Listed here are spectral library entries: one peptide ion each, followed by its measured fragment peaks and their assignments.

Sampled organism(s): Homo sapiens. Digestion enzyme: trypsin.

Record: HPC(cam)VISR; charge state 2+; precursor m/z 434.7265
158.093 1 y1-NH3
175.120 5 y1
230.097 2 internal PC(cam)-CO
235.120 12 b2
245.126 2 y2-NH3
258.092 5 internal PC(cam)
262.152 1 y2
286.132 5
357.160 4 internal PC(cam)V
375.237 4 y3
377.141 2 b3-H2O
470.245 1 internal PC(cam)VI
474.306 14 y4
589.297 1 b5-H2O
617.315 1 y5-NH3
634.337 28 y5
640.378 2
714.368 3 y6-NH3
731.391 100 y6
759.430 5
832.423 2
850.440 56
868.450 21 p
Reliability: firm

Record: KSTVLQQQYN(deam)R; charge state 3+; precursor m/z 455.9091
120.081 25
129.066 17
129.102 90
136.076 32 imm Y
147.113 20
155.082 12
169.133 10
171.076 11
171.149 36
173.093 26
175.119 91 y1
185.165 43
197.130 8
198.125 11 b2-H2O
201.124 20
202.506 9
206.081 10
206.118 24
213.159 14
215.140 12
216.137 10 b2
229.128 8
240.098 15
244.166 40
251.069 100
270.144 12
289.079 9
290.146 24 y2
372.183 25
372.677 29
402.268 10
408.167 9
416.251 56 b4
420.278 83
438.286 51
453.210 67 y3
501.341 13 a5
511.324 12 b5-H2O
529.336 32 b5
529.967 10
539.310 9
551.266 8
557.294 19
564.243 16 y4-NH3
581.265 47 y4
583.758 17
657.396 13 b6
691.315 11
692.305 32 y5-NH3
699.354 34
709.326 59 y5
780.358 10
786.301 17
803.340 46
812.423 11
820.357 12 y6-NH3
838.393 12
1369.857 8
Reliability: firm

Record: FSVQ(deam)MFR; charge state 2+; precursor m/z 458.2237
120.081 19 imm F
127.087 1
129.103 2
130.087 1
133.086 2
144.993 1
147.113 2
175.119 2 y1
190.051 6
207.114 2 a2
235.110 1 b2
251.068 1
336.251 100
440.092 2
453.224 2 y3
582.270 4 y4
681.335 5 y5
768.369 6 y6
Reliability: firm

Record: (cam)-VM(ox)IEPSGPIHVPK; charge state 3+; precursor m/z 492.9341
143.118 7
147.114 9 y1
159.092 3
166.087 17
169.135 2
175.120 10
183.114 6
201.124 15
212.139 4
215.140 4
226.156 4 y2-H2O
229.120 19
230.085 2
233.133 4
233.165 8
244.167 14 y2
246.156 2
258.146 4
261.128 4
270.190 3
286.141 28
304.134 9 b2
343.235 4 y3
353.220 14 b3-CH4SO
357.187 3
369.260 4
371.229 8
374.219 8
384.713 3
390.170 2
392.245 3
417.217 7 b3
433.259 3
443.718 3
480.292 3 y4
482.261 5 b4-CH4SO
487.303 16
503.294 3
504.291 7
546.262 14 b4
588.349 100
589.329 3
591.325 2
631.357 4
642.395 2
671.350 3
681.333 5
688.376 13
690.415 3
690.430 4 y6
701.441 9
718.373 2
747.448 3 y7
758.455 77
768.410 7
839.445 6
855.461 6
873.484 69
931.538 31 y9
932.522 5
985.501 28
1042.565 8 y10-H2O
1214.605 16
1367.777 4
Reliability: good

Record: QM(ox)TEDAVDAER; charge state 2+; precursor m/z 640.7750
143.119 2
166.099 2
167.083 7
171.078 2
175.120 11 y1
178.051 2
184.109 5
194.094 2
195.078 15
203.104 3 internal TE-CO
212.105 2 b2-CH4SO
213.089 3 internal TE-H2O
231.101 4 internal TE
258.091 4 b2-H2O
259.076 19 b2-NH3
276.103 7 b2
278.114 2
287.139 1 y2-NH3
296.125 1
304.163 3 y2
328.116 2 internal TED-H2O
342.113 6
346.126 5 internal TED
360.125 12 b3-NH3
375.201 23 y3
407.160 1
417.159 2
443.162 2
471.156 5
489.169 2 b4-NH3
490.229 35 y4
522.186 2
539.210 2
540.198 2
555.263 2
568.175 3
586.181 8
589.298 21 y5
600.769 3
603.213 2 b5-H2O
604.201 8 b5-NH3
622.767 6
657.226 1
660.335 40 y6
675.235 2 b6-NH3
757.354 1 y7-H2O
758.344 2
775.363 55 y7
791.375 3
792.377 4
824.351 3
886.396 7 y8-H2O
888.348 3 b8-H2O
904.406 27 y8
987.447 8 y9-H2O
1005.455 62 y9
1088.475 3
1152.505 2
1163.505 4
1180.530 7
1198.539 49
1227.508 2
1245.516 6
1262.539 100
Reliability: firm